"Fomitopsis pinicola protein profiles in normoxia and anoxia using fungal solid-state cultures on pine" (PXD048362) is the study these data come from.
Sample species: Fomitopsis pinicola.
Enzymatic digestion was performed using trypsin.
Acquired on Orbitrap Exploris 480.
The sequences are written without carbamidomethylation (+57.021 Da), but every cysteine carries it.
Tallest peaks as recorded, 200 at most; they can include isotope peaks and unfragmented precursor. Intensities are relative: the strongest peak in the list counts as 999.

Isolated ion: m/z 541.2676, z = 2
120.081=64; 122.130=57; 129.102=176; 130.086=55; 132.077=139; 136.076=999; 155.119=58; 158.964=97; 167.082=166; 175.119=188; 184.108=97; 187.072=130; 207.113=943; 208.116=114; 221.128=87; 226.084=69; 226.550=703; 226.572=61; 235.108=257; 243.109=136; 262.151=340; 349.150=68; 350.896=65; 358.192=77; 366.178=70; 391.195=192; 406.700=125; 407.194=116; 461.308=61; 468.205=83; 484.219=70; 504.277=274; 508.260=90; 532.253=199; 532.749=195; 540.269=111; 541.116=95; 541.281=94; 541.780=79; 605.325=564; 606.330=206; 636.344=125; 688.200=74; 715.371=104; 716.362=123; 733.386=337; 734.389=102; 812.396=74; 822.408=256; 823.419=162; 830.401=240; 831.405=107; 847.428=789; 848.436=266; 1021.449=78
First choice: AYNQTIESR
Reliability: 0.99
Modifications: none
Chemical formula: C45H72N14O17
Precursor mass error: +0.6 ppm
Matched intensity: 61%
Backbone bonds with an ion: 7 of 8
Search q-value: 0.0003
Neutral mass: 1080.521 Da
Order not shown by the fragments: A1-Y2
Identified fragments: 136.076 = imm Y | 175.119 = y1+ | 207.113 = a2+ | 208.116 = a2+ iso1 | 235.108 = b2+ | 243.109 = internal NQ | 262.151 = y2+ | 349.150 = b3+ | 358.192 = y6-H2O++ | 391.195 = y3+ | 504.277 = y4+ | 605.325 = y5+ | 606.330 = y5+ iso1 | 715.371 = y6-H2O+ | 716.362 = y6-NH3+ | 733.386 = y6+ | 734.389 = y6+ iso1 | 830.401 = y7-NH3+ | 831.405 = y7-NH3+ iso1 | 847.428 = y7+ | 848.436 = y7+ iso1